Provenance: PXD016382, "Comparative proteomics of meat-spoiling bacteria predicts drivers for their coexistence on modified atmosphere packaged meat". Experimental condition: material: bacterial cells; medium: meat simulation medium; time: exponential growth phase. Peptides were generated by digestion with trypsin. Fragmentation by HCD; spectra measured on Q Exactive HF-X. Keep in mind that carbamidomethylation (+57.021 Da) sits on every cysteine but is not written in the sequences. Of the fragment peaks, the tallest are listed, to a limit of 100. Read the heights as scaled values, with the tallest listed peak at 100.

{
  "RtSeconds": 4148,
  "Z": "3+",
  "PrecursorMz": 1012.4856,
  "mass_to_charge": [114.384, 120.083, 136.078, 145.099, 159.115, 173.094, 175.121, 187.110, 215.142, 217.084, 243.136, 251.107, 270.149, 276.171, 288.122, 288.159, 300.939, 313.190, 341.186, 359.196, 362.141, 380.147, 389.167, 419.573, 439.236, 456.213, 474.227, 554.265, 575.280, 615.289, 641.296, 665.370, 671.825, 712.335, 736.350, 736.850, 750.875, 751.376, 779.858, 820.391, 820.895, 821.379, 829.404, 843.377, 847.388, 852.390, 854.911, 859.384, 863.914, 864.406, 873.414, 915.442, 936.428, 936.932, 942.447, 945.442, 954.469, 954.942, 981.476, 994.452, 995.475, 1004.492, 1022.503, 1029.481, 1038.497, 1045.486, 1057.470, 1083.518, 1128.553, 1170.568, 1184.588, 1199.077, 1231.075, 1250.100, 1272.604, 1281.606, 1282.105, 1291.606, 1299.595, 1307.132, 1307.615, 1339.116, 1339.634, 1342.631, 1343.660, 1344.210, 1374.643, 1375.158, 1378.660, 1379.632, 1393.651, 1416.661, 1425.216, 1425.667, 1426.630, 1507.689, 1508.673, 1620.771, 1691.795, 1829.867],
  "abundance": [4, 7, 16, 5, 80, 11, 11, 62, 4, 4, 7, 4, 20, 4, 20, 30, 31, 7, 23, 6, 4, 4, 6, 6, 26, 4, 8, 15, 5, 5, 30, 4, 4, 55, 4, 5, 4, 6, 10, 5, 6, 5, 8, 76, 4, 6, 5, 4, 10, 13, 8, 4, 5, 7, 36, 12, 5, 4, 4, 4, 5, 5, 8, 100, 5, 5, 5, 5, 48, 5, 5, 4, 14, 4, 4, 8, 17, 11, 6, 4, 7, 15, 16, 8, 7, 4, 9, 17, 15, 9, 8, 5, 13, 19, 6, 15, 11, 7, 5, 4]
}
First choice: SVTADTGM[Oxidation]DVLTHAIESYVSVMASDYTR
Assignment confidence: confident, 99%
PTMs: oxidation on M8 | Calculated monoisotopic mass: 3034.3900 Da | Precursor error: +14.8 ppm | Explained intensity: 71% | Cleavages seen: 20 of 27 | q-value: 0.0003 | Neutral mass: 3034.435 Da
Annotated peaks: 175.12 y1 +R | 276.17 y2 +T | 439.24 y3 +Y | 554.27 y4 +D | 641.30 y5 +S | 712.34 y6 +A | 843.38 y7 +M | 942.45 y8 +V | 1029.48 y9 +S | 1128.55 y10 +V | 1291.61 y11 +Y | 1378.66 y12 +S | 1507.69 y13 +E | 1620.77 y14 +I | 1691.80 y15 +A | 1231.08 y22(2+) | 1281.61 y23(2+) +T | 1339.12 y24(2+) +D | 1374.64 y25(2+) +A | 187.11 b2 +SV | 288.16 b3 +T | 359.20 b4 +A | 474.23 b5 +D | 575.28 b6 +T | 829.40 b16(2+) | 1272.60 y23-H2O(2+) | 1307.13 y24-CH4SO(2+) | 1416.66 y26-NH3(2+) | 270.15 b3-H2O | 341.19 b4-H2O | 456.21 b5-H2O | 820.39 b16-H2O(2+) | 863.91 b17-H2O(2+) | 945.44 b18-H2O(2+) | 1038.50 b20-H2O(2+) | 159.12 a2 | 145.10 internal TA-CO | 173.09 internal TA | 215.14 internal LT | 217.08 internal DT | 243.14 internal IE | 251.11 internal SY | 288.12 internal TAD | 362.14 internal M[Oxidation]DV | 380.15 internal ESY | 136.08 immonium Y | 820.90 b16-H2O(2+) 13C | 1282.11 y23(2+) 13C